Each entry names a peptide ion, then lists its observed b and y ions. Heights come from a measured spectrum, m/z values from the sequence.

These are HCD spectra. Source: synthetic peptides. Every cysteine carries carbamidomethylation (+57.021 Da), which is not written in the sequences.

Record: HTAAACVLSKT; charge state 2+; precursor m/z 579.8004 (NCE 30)
120.0655 ... 35 = y1
239.1139 ... 100 = b2
248.1605 ... 34 = y2
306.6316 ... 9 = b6^2
335.1925 ... 37 = y3
356.1658 ... 16 = b7^2
381.1881 ... 14 = b4
412.7078 ... 14 = b8^2
448.2766 ... 15 = y4
452.2252 ... 12 = b5
456.2238 ... 8 = b9^2
511.2710 ... 14 = y10^2
520.2713 ... 19 = b10^2
612.2559 ... 36 = b6
707.3756 ... 10 = y6
711.3243 ... 61 = b7
824.4083 ... 49 = b8
849.4499 ... 14 = y8
911.4404 ... 41 = b9
920.4870 ... 58 = y9
1021.5347 ... 44 = y10

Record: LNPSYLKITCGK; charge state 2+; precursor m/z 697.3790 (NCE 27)
147.1128 ... 4 = y1
204.1343 ... 2 = y2
228.1343 ... 12 = b2
364.1649 ... 2 = y3
465.2126 ... 4 = y4
491.7731 ... 2 = y8^2
535.2892 ... 3 = y9^2
578.2966 ... 7 = y5
583.8156 ... 100 = y10^2
640.8370 ... 11 = y11^2
688.3665 ... 9 = b6
706.3916 ... 7 = y6
819.4757 ... 7 = y7
929.5455 ... 1 = b8
982.5390 ... 6 = y8
1069.5710 ... 5 = y9
1166.6238 ... 23 = y10

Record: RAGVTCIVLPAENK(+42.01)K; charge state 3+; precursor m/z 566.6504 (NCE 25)
147.1128 ... 2 = y1
323.1605 ... 4 = b6^2
364.7005 ... 42 = y6^2
379.7025 ... 22 = b7^2
421.2425 ... 14 = y7^2
429.2367 ... 29 = b8^2
431.2613 ... 2 = y3
485.7787 ... 7 = b9^2
560.3038 ... 4 = y4
631.3409 ... 5 = y5
645.3137 ... 18 = b6
728.3937 ... 100 = y6
758.3978 ... 38 = b7
776.4193 ... 17 = b14^2
841.4778 ... 20 = y7
857.4662 ... 48 = b8
940.5462 ... 8 = y8
970.5502 ... 16 = b9

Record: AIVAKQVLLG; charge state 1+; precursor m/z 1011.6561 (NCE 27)
185.1284 ... 5 = b2
284.1969 ... 19 = b3
355.2340 ... 23 = b4
483.3289 ... 17 = b5
529.3344 ... 3 = y5
611.3875 ... 47 = b6
657.4294 ... 11 = y6
710.4559 ... 82 = b7
728.4665 ... 7 = y7
823.5400 ... 77 = b8
827.5349 ... 3 = y8
936.6241 ... 100 = b9

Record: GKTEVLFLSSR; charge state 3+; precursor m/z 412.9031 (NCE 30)
175.1190 ... 20 = y1
186.1237 ... 9 = b2
231.6372 ... 3 = y4^2
262.1510 ... 10 = y2
287.1714 ... 2 = b3
305.1714 ... 2 = y5^2
349.1830 ... 100 = y3
388.2211 ... 2 = b7^2
416.2140 ... 11 = b4
462.2671 ... 89 = y4
515.2824 ... 28 = b5
609.3355 ... 68 = y5
628.3665 ... 22 = b6
722.4196 ... 5 = y6
775.4349 ... 9 = b7

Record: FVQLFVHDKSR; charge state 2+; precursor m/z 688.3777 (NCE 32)
175.1190 ... 9 = y1
247.1441 ... 30 = b2
262.1510 ... 6 = y2
321.6695 ... 8 = y5^2
371.2037 ... 6 = y6^2
375.2027 ... 75 = b3
390.2459 ... 38 = y3
444.7379 ... 13 = y7^2
488.2867 ... 17 = b4
501.2800 ... 15 = y8^2
505.2729 ... 23 = y4
565.3093 ... 35 = y9^2
614.8435 ... 20 = y10^2
635.3552 ... 8 = b5
642.3318 ... 68 = y5
734.4236 ... 3 = b6
741.4002 ... 58 = y6
888.4686 ... 100 = y7
986.5094 ... 4 = b8
1001.5527 ... 67 = y8
1114.6044 ... 1 = b9
1129.6113 ... 47 = y9
1228.6797 ... 2 = y10